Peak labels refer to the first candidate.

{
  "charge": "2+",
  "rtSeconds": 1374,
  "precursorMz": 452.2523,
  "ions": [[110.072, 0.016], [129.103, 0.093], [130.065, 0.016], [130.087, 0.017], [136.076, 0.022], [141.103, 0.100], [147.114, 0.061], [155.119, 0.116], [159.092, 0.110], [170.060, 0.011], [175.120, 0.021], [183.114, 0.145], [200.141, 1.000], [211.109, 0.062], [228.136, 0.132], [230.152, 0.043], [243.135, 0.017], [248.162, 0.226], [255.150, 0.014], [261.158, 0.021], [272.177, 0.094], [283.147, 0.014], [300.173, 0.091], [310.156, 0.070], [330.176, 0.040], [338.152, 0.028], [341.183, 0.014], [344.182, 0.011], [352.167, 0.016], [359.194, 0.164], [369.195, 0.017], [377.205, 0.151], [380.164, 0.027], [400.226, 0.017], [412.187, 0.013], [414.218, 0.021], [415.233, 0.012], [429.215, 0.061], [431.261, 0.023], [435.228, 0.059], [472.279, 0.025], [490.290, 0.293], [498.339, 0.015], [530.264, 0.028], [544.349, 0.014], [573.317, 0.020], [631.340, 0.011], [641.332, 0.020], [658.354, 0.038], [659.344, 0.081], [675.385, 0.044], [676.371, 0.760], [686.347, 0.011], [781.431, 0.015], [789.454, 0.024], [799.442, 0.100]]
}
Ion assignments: 147.114: y1 +K, 248.162: y2 +T, 377.205: y3 +E, 490.290: y4 +L, 676.371: y5 +W, 789.454: y6 +I, 228.136: b2 +NI, 414.218: b3 +W, 129.103: y1-H2O, 130.087: y1-NH3, 230.152: y2-H2O, 359.194: y3-H2O, 472.279: y4-H2O, 658.354: y5-H2O, 659.344: y5-NH3, 330.176: y5-NH3++, 211.109: b2-NH3, 200.141: a2, 243.135: int LE, 272.177: int IW-CO, 300.173: int IW, 344.182: int LET, 429.215: int WLE, 530.264: int WLET, 159.092: immonium W
Ranked matches:
1. NIWLETK: 0.99
PTMs: none | Chemical formula: C42H66N10O12 | Error: +4.3 ppm | Intensity explained: 78% | Cleavages seen: 6 of 6 | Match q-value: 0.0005 | Precursor neutral mass: 902.490 Da | Residues the ladder does not order: none
Likely also present: NIMIGLGGK (2+), giving 261.158: y3, 431.261: y5, 544.349: y6, 675.385: y7

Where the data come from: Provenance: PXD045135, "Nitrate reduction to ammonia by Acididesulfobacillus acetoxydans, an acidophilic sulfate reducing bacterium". Species sampled: Acididesulfobacillus acetoxydans. Sample details: strain: DSM 29876; material: cells; medium: anoxic basal medium with glycerol and yeast extract; time: mid-exponential phase; treatment: sulfate as electron acceptor (20 mM sulfate). The digestion used trypsin. Mass spectrometer: Orbitrap Exploris 480. Fragmentation method: HCD.